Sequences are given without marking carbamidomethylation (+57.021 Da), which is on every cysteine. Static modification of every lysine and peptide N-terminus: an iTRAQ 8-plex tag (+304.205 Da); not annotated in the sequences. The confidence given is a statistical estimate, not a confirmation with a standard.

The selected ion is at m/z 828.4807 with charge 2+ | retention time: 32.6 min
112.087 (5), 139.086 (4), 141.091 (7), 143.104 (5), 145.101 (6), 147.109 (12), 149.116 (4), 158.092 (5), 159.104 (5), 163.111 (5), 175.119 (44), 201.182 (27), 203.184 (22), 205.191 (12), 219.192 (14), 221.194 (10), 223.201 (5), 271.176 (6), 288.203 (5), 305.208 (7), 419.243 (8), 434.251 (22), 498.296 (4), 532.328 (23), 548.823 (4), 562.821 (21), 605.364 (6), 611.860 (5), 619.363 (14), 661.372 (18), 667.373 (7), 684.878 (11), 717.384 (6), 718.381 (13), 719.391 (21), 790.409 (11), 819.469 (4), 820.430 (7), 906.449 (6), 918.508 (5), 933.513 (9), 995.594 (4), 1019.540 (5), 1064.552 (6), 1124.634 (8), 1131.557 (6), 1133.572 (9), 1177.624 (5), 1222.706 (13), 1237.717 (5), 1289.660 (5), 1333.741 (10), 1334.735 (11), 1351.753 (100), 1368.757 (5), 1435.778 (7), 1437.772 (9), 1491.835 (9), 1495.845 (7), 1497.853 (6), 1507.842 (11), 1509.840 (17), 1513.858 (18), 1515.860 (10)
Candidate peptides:
* EKEELMLR - 0.99
PTMs: only the fixed ones | Precursor error: -4.2 ppm | Precursor neutral mass: 1654.947 Da
What each peak is:
175.119	y1
288.203	y2
419.243	y3
532.328	y4
661.372	y5
790.409	y6
1222.706	y7
611.860	y7++
434.251	b1
995.594	b3
1124.634	b4
562.821	b4++
1237.717	b5
619.363	b5++
1368.757	b6
684.878	b6++
158.092	y1-NH3
271.176	y2-NH3
819.469	precursor-H2O++
112.087	imm. R-NH3

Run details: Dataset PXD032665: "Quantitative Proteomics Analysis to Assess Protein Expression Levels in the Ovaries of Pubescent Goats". Material from Capra hircus was analysed. The sample: strain: Anhui white goat; material: ovary; itraq mix: prepubertal and pubertal ovaries. The proteins underwent trypsin digestion. The instrument in this experiment was Q Exactive HF.